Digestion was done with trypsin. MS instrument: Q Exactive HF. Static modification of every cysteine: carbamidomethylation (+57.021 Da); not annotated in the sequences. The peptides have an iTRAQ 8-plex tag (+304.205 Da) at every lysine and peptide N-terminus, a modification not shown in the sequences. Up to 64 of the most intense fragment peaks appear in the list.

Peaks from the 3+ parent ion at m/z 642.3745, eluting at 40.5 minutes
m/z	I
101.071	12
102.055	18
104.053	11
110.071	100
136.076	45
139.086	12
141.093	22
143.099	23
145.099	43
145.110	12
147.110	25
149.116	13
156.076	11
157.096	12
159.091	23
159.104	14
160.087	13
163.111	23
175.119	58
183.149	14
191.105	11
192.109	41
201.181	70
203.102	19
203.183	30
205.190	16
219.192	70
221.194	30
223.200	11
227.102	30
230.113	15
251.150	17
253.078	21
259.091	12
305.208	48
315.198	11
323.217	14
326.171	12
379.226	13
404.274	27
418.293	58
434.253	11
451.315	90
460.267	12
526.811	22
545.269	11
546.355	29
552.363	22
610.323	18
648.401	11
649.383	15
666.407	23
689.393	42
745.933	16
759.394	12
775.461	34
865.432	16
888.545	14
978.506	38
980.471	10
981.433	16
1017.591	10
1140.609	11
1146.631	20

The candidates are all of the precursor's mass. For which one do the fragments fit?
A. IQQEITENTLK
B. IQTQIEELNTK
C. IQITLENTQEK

IQTQIEELNTK (B). Count the b and y ions that match: 5 for A, 9 for B and 3 for C.

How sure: 0.99
Annotation: 101.07 -> immonium Q | 102.06 -> immonium E | 418.29 -> b1 | 451.32 -> y1 | 546.36 -> b2 | 552.36 -> y2 | 648.40 -> y3-H2O | 649.38 -> y3-NH3 | 666.41 -> y3 | 775.46 -> b4 | 888.55 -> b5 | 1017.59 -> b6 | 1146.63 -> b7